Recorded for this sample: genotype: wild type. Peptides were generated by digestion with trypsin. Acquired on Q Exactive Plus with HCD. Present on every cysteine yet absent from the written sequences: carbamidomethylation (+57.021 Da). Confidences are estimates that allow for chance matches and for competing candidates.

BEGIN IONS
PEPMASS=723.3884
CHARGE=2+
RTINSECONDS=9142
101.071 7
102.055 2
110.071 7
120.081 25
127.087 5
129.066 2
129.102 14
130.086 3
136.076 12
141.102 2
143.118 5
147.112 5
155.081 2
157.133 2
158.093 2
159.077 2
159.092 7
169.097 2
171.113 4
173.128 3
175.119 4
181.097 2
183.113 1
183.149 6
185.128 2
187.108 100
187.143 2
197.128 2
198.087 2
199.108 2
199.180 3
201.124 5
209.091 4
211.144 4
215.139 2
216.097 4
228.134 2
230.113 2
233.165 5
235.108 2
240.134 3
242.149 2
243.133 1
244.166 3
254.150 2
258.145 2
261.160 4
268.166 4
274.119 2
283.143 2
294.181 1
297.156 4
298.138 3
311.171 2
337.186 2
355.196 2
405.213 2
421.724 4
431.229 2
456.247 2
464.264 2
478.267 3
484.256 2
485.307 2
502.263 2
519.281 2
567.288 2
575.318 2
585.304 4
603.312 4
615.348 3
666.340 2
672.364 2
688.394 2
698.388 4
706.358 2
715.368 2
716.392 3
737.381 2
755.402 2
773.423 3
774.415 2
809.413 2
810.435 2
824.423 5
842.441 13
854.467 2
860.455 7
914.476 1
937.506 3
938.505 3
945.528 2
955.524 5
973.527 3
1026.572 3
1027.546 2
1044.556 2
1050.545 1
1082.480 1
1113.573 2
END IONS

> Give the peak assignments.
y_2: 187.108
immonium F: 120.081
b_9-18: 842.441
b_9: 860.455
immonium Q: 101.071
int PI-28: 183.149
int FL-28: 233.165
b_10-18: 955.524
int SL: 201.124
b_6-18: 585.304
int SQ: 216.097
int PIG: 268.166
b_6: 603.312
a_2: 171.113
b_7-18: 698.388
y_3-18: 297.156
int PI: 211.144
int FL: 261.160
int PIGSFL: 615.348
b_7: 716.392
b_10: 973.527
int SL-28: 173.128
y_3-17: 298.138
b_11-18: 1026.572
b_8: 773.423
int IGS-18: 240.134
int AS: 159.077
b_2: 199.108
b_5: 456.247
int LA-28: 157.133
int LA: 185.128
b_12-18: 1113.573
b_2-18: 181.097
int PIGSF: 502.263
b_8-18: 755.402
a_6: 575.318
b_11: 1044.556
y_2-18: 169.097
int IGSF: 405.213
int IGS: 258.145
int PIGS: 355.196
int SQ-18: 198.087
int SF: 235.108
b_3-18: 294.181
int SL-18: 183.113

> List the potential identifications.
  TPIGSFLGSLASQPA 0.99

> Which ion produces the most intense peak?
The signal at m/z 187.108 is annotated y_2: the last 2 residues (PA), charge 1+.

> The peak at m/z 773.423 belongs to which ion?
m/z 773.423 is identified as b_8, representing the first 8 residues (TPIGSFLG), charge 1+.

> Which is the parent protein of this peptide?
Acetyl-CoA acetyltransferase, mitochondrial (Acat1, Q8QZT1), residues 47 to 61.